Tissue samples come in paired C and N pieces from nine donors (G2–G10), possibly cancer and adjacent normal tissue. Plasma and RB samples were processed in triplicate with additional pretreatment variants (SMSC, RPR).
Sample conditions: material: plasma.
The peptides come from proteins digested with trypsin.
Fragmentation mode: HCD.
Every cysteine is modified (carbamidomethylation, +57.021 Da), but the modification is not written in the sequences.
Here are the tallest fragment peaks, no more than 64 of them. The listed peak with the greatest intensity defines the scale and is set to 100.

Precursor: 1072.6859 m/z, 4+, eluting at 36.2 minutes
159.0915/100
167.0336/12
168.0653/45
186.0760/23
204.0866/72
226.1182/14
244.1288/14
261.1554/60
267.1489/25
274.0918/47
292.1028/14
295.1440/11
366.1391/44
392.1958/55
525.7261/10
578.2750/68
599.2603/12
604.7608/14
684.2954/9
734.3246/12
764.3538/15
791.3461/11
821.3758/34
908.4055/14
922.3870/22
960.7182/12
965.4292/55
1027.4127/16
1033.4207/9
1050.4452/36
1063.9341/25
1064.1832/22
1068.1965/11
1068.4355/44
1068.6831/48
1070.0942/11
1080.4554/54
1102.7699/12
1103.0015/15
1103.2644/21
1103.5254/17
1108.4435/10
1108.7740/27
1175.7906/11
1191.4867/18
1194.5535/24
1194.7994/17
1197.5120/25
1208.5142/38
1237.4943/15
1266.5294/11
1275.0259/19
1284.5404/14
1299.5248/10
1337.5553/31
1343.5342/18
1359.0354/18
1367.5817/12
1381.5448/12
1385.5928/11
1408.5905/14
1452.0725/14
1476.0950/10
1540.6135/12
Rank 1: FFTSHNGMQFSTWDNDNDKFEGNCAEQDGSGWWMNK
Estimated confidence: confident, 99%
Calculated monoisotopic mass: 4286.7218 Da | Error: -1.7 ppm | Share of listed intensity explained: 69%
Assigned peaks: y(2)+ 261.1554, y(3)+ 392.1958, y(4)+ 578.2750, y(5)+ 764.3538, y(6)+ 821.3758, y(7)+ 908.4055, y(8)+ 965.4292, y(9)+ 1080.4554, y(10)+ 1208.5142, y(10)++ 604.7608, y(11)+ 1337.5553, y(12)+ 1408.5905, y(23)++ 1359.0354, y(24)++ 1452.0725, b(2)+ 295.1440, b(6)+ 734.3246, b(7)+ 791.3461, b(8)+ 922.3870, b(9)+ 1050.4452, b(9)++ 525.7261, b(10)+ 1197.5120, b(10)++ 599.2603, b(11)+ 1284.5404, b(12)+ 1385.5928, b(21)++ 1275.0259, b(24)+++ 960.7182, b(25)++ 1476.0950, b(26)++ 1540.6135, b(26)+++ 1027.4127, b(27)+++ 1070.0942, b(28)+++ 1108.4435, b(32)+++ 1237.4943, b(33)+++ 1299.5248, y(2)-NH3+ 244.1288, y(10)-NH3+ 1191.4867, b(9)-NH3+ 1033.4207, b(11)-H2O+ 1266.5294, b(12)-H2O+ 1367.5817, b(12)-H2O++ 684.2954, a(2)+ 267.1489, parent-NH3++++ 1068.4355, imm W 159.0915, parent-NH3++++ isotope 1068.6831, b(28)+++ isotope 1108.7740